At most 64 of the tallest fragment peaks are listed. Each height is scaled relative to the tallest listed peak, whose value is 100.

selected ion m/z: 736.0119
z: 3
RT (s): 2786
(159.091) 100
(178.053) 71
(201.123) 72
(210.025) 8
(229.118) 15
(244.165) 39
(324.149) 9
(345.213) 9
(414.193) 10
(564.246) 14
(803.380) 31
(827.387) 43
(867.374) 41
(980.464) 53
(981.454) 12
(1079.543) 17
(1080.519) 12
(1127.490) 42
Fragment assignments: 244.165 is y2+, 345.213 is y3+, 827.387 is y7+, 414.193 is y7++, 1127.490 is y10+, 564.246 is y10++, 803.380 is y14++, 229.118 is b2+, 867.374 is b6+, 980.464 is b7+, 1079.543 is b8+, 201.123 is a2+, 159.091 is W immonium
Possible sequences:
  DLWWHELVDGQSEEHTPK - probable
PTMs: none; Molecular formula: C99H140N26O32; Monoisotopic mass: 2205.0127 Da; Error: +0.5 ppm; Share of listed intensity explained: 81%; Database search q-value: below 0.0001; Source protein: Acetyl-coenzyme A synthetase (acsA, A0A9R0P7A7)

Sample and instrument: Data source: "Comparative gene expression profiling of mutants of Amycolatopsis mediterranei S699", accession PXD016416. The sample originates from Amycolatopsis mediterranei S699. Conditions of this sample: material: cells. The enzyme used for digestion was trypsin. Measured on Q Exactive.